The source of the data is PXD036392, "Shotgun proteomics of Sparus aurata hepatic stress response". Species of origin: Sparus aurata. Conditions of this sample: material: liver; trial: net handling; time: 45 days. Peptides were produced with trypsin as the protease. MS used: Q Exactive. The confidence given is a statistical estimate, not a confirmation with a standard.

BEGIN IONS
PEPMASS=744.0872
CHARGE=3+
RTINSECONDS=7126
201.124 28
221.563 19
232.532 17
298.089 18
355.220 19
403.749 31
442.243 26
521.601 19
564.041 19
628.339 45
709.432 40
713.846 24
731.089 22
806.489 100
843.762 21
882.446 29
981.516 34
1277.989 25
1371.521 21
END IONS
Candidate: EAGVHAFLGVPFAKPPVGPALR [0.60]; else another sequence or form [0.40]
Measured neutral mass: 2229.240 Da
Interpreted peaks:
- 806.489: y8
- 709.432: y7
- 981.516: b10
- 403.749: y8^2
- 882.446: b9
- 355.220: y7^2